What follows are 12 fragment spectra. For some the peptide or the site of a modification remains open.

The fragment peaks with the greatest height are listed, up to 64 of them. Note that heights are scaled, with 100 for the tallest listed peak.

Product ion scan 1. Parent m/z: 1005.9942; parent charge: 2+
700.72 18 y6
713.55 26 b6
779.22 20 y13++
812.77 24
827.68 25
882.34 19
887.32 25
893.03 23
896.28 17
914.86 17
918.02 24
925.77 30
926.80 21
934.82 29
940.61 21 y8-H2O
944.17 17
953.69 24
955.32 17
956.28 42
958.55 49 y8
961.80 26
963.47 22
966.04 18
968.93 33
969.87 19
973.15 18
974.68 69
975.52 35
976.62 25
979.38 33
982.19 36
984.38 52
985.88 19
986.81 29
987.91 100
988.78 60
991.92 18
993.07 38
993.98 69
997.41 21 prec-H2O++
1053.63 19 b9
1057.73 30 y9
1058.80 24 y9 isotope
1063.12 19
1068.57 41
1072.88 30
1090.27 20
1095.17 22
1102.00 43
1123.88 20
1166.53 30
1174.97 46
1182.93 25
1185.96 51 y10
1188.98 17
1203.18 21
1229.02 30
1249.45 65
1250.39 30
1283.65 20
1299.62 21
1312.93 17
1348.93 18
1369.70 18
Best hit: [-17.0265]-QVEDEEIKVEEPQQLSK [fairly confident, 90%]
Mods: cyclisation to pyroglutamate on the N-terminus
Chemical formula: C86H139N21O34
Calculated monoisotopic mass: 2009.9793 Da
Bond coverage: 6 of 16
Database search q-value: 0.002
Order taken from the database: Q1-D4, P12-K17

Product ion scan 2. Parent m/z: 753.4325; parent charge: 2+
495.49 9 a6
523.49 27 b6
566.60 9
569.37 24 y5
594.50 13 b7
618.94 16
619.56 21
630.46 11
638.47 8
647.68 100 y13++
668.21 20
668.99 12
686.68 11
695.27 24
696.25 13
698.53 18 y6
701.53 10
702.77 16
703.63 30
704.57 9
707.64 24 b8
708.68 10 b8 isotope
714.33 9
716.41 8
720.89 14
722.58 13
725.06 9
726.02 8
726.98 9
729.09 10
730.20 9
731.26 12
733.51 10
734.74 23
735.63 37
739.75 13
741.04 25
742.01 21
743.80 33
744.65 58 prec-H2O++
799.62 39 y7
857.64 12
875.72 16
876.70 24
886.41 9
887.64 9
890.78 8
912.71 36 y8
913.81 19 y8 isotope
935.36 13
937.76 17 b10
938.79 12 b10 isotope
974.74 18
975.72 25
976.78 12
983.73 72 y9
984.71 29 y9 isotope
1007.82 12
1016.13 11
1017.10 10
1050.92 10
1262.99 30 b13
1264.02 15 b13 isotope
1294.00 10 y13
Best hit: VLGPGVAITEPDIPK [confident, 99%]
Mods: none
Chemical formula: C69H116N16O21
Calculated monoisotopic mass: 1504.8501 Da
Bond coverage: 7 of 14
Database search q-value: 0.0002
Order taken from the database: V1-L2, G3-V6, P11-I13, P14-K15

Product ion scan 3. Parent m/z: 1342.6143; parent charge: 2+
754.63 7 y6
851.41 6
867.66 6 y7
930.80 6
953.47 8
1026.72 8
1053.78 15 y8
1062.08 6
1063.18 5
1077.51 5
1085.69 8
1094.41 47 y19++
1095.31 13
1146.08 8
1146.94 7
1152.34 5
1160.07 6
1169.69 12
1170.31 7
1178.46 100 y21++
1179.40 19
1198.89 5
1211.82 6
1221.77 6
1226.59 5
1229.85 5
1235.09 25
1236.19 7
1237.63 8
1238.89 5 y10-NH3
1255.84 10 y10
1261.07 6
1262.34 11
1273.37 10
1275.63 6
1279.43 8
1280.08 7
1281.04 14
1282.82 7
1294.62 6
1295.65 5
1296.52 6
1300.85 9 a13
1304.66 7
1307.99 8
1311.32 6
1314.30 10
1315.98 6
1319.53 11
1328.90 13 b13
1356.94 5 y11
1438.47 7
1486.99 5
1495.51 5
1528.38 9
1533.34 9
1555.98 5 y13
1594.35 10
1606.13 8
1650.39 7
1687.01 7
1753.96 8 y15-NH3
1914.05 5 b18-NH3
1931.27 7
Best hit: TDIPAPDM[+15.9949]GTNAQTMAWILDEYSK [leaning, 80%]; else TDIPAPDMGTNAQTM[+15.9949]AWILDEYSK [doubtful, 10%]
The site of the modification is ambiguous.

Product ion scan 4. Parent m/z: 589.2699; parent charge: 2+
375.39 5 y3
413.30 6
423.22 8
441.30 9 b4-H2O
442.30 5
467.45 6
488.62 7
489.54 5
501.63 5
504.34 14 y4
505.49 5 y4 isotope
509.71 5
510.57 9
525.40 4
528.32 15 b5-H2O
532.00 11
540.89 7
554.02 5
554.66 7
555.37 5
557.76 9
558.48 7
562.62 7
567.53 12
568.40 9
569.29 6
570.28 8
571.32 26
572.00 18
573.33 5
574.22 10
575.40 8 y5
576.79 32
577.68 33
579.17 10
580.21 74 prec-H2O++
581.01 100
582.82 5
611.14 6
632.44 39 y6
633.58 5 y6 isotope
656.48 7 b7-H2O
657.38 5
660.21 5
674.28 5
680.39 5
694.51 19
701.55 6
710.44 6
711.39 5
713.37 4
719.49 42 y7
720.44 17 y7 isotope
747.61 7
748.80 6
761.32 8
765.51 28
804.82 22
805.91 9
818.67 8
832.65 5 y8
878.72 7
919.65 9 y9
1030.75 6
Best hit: EESLSGAEEAR [confident, 99%]
Mods: none
Chemical formula: C46H76N14O22
Calculated monoisotopic mass: 1176.5259 Da
Bond coverage: 7 of 10
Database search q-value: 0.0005
Order taken from the database: E9-R11

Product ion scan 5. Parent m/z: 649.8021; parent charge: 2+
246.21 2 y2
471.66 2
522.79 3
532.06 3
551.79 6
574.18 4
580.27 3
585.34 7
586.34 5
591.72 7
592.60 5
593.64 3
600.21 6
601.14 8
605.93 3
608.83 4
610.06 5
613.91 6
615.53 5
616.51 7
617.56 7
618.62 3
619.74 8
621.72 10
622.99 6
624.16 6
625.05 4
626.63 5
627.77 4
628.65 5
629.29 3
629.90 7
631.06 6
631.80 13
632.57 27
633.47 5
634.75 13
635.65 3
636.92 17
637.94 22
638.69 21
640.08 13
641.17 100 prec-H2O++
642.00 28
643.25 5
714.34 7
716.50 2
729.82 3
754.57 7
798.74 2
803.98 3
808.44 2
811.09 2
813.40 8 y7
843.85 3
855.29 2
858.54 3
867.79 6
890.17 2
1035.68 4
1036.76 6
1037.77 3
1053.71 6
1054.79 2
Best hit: QDLEVESHDAR [confident, 98%]
Mods: none
Chemical formula: C52H83N17O22
Calculated monoisotopic mass: 1297.5899 Da
Bond coverage: 2 of 10
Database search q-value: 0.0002
Order taken from the database: Q1-E4, V5-D9, A10-R11

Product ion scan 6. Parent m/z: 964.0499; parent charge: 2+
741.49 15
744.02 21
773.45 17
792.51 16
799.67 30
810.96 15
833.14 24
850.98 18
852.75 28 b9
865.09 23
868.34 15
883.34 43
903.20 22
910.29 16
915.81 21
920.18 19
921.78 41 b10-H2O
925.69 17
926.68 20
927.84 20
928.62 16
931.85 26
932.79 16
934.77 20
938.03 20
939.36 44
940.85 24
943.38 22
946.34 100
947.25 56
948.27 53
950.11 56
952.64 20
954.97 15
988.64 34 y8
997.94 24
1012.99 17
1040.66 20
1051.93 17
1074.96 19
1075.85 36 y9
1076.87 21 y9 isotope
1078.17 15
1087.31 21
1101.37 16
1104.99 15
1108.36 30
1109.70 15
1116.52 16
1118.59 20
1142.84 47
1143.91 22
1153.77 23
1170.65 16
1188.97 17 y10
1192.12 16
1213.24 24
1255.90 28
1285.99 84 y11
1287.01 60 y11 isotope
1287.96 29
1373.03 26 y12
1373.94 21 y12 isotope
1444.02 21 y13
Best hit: LILSGASPISPEVLDFLR [fairly confident, 90%]
Mods: none
Chemical formula: C89H147N21O26
Calculated monoisotopic mass: 1926.0826 Da
Bond coverage: 6 of 17
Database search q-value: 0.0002
Order taken from the database: L1-G5, P11-R18

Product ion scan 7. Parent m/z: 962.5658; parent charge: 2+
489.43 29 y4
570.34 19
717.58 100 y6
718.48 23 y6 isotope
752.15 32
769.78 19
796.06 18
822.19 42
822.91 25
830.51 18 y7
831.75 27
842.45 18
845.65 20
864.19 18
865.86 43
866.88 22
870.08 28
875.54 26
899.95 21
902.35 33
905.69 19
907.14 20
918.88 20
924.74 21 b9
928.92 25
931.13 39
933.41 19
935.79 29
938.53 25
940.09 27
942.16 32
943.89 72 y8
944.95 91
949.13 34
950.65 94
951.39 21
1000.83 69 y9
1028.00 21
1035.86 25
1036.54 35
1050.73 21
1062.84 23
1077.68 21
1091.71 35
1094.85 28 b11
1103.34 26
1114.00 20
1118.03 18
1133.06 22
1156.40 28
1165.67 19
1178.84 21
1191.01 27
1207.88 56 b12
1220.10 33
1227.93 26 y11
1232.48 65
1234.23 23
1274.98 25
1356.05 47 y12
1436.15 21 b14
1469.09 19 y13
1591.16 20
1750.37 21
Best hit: SAIAILQNLGLIDISQVR [confident, 99%]
Mods: none
Chemical formula: C85H150N24O26
Calculated monoisotopic mass: 1923.1153 Da
Bond coverage: 8 of 17
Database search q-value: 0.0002
Order taken from the database: S1-I5, N8-L9, D13-I14, S15-R18

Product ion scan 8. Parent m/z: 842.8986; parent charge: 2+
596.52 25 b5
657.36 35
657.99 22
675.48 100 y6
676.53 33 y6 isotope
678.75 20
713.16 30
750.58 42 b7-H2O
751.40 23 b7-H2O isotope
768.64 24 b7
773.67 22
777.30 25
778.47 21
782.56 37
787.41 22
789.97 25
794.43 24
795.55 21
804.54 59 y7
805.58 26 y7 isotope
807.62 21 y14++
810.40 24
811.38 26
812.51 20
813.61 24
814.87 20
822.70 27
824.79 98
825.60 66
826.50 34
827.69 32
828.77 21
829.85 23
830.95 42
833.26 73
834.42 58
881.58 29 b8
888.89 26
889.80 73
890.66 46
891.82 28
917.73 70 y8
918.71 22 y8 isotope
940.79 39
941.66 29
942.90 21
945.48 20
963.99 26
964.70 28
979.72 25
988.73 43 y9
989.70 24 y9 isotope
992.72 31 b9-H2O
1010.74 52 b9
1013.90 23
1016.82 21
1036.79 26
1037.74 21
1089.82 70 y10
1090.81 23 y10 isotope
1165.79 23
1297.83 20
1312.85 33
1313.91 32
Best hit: ATM[+15.9949]YLTALEGDQAER [fairly confident, 90%]
Mods: oxidation on M3
Chemical formula: C70H113N19O27S
Calculated monoisotopic mass: 1683.7774 Da
Bond coverage: 6 of 14
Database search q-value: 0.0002
Order taken from the database: T2-L5, G10-R15

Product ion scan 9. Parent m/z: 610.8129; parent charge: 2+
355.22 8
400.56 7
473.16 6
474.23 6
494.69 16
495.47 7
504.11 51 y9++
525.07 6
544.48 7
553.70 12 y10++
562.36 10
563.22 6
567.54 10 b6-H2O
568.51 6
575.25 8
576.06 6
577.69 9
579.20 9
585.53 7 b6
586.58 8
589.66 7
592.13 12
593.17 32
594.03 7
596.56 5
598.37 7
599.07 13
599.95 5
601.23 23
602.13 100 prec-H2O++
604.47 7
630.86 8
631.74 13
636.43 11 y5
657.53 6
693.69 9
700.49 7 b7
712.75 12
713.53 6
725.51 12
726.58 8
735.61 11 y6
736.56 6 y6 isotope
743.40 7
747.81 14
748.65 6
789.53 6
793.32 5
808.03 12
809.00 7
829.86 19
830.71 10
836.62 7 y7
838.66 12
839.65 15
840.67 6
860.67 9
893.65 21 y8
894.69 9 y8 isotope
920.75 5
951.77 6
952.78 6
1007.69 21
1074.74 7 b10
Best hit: DVLGTVDQVM[+15.9949]K [confident, 99%]
Mods: oxidation on M10
Chemical formula: C51H89N13O19S
Calculated monoisotopic mass: 1219.6118 Da
Bond coverage: 8 of 10
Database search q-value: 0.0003
Order taken from the database: Q8-M10

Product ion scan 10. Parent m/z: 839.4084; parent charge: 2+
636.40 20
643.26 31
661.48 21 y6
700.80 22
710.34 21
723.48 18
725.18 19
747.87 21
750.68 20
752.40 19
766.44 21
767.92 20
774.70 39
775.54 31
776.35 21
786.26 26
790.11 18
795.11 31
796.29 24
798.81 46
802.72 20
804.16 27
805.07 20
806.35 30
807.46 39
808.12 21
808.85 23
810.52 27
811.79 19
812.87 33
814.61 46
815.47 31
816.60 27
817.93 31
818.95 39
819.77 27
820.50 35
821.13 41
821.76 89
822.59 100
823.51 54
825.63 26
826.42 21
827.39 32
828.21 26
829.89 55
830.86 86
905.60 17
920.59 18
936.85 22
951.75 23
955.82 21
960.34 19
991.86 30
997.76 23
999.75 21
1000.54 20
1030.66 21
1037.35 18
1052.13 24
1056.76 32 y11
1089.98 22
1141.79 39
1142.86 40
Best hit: YNTENGGPALEGLTNK [fairly confident, 90%]
Mods: none
Chemical formula: C71H112N20O27
Calculated monoisotopic mass: 1676.8006 Da
Bond coverage: 2 of 15
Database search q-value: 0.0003
Order taken from the database: Y1-N5, G6-L10, E11-K16

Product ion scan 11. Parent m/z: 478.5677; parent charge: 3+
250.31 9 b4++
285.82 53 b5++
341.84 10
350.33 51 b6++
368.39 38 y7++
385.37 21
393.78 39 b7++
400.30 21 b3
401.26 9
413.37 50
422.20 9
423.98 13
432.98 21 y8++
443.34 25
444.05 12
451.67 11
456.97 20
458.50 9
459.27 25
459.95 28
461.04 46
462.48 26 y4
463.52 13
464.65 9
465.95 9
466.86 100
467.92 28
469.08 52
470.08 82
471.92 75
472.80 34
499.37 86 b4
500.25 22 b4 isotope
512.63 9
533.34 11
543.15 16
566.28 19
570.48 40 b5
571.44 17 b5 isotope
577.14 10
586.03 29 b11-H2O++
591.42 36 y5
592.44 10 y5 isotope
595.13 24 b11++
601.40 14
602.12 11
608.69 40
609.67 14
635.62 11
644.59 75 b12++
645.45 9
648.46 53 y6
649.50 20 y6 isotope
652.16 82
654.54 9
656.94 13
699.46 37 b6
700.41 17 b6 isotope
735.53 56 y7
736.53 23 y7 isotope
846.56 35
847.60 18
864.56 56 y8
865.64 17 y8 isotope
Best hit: RENVAESGESEVK [confident, 99%]
Mods: none
Chemical formula: C57H96N18O25
Calculated monoisotopic mass: 1432.6794 Da
Bond coverage: 9 of 12
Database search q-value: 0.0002
Order taken from the database: R1-N3, S10-E11

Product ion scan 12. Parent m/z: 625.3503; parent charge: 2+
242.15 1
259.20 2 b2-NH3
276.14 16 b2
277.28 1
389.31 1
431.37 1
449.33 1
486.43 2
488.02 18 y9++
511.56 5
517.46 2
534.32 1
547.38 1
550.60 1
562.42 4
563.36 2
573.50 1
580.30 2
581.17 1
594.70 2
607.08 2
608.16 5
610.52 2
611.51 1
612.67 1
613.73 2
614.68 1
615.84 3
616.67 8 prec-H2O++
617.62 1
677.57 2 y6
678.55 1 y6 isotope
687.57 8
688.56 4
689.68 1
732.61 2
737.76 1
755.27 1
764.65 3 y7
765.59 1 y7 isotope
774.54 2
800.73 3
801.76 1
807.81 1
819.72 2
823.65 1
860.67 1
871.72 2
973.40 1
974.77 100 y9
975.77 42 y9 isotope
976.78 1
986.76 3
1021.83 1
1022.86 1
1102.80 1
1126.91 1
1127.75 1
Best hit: FQPLSFVNLGK [fairly confident, 95%]
Mods: none
Chemical formula: C60H92N14O15
Calculated monoisotopic mass: 1248.6867 Da
Bond coverage: 3 of 10
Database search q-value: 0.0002
Order taken from the database: F1-Q2, P3-L4, F6-K11

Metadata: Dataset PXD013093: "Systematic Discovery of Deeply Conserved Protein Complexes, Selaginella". Species sampled: Selaginella moellendorffii. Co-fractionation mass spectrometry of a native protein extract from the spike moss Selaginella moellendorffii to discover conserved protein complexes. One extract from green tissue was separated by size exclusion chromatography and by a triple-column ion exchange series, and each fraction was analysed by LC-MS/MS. Proteolysis was carried out with trypsin. Recorded on Orbitrap Fusion Lumos. Fragment m/z values are accurate only to about 0.5.